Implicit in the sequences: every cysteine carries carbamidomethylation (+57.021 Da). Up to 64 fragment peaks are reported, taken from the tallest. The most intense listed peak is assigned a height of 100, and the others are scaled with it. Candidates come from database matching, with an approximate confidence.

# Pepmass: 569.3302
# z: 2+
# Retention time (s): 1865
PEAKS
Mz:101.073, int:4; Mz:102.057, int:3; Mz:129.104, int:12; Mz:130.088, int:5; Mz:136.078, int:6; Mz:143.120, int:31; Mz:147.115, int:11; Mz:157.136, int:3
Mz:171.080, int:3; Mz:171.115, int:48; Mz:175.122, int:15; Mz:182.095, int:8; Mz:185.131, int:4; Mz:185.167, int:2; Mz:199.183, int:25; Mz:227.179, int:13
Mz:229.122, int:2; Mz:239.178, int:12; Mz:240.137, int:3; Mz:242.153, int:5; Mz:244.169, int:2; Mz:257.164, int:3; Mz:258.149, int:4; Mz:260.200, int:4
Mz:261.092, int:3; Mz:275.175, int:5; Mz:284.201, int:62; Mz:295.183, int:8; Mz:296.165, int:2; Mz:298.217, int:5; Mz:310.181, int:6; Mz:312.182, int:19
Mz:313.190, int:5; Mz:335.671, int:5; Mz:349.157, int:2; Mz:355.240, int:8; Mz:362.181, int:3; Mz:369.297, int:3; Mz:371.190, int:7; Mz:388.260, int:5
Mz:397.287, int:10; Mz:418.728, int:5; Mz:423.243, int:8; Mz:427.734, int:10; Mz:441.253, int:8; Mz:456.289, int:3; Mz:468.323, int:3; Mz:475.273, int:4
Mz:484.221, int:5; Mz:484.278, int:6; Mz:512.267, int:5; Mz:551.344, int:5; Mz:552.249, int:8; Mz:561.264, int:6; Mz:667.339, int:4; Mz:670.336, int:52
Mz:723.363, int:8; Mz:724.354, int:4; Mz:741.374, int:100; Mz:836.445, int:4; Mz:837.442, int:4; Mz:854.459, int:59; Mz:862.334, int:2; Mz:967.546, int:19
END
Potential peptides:
1. AVIIATGAEHR | 99%
Mods: none
Theoretical neutral mass: 1136.6302 Da
Error: +13.7 ppm
Matched intensity: 74%
Backbone bonds with an ion: 7 of 10
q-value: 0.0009
Order not fixed by the main ion series: A1-V2, T6-G7, A8-E9
Peak identities: 102.057 immonium E, 143.120 a2, 157.136 internal-IA-CO, 171.115 b2, 175.122 y1, 185.131 internal-IA, 199.183 internal-II-CO, 227.179 internal-II, 284.201 b3, 298.217 internal-IIA, 312.182 y2, 335.671 y6^2, 362.181 y7-H2O^2, 371.190 y7^2, 397.287 b4, 418.728 y8-H2O^2, 427.734 y8^2, 468.323 b5, 475.273 y9-H2O^2, 484.278 y9^2, 512.267 y4, 670.336 y6, 723.363 y7-H2O, 724.354 y7-NH3, 741.374 y7, 836.445 y8-H2O, 837.442 y8-H2O isotope, 854.459 y8, 967.546 y9

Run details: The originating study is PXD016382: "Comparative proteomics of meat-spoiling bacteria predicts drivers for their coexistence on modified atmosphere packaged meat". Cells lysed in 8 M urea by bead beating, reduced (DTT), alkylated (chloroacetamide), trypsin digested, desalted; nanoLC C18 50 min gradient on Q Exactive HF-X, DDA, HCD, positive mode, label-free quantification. The sample: material: bacterial cells; medium: meat simulation medium; time: exponential growth phase. Peptides were produced with trypsin as the protease. Spectra were recorded on Q Exactive HF-X using HCD fragmentation.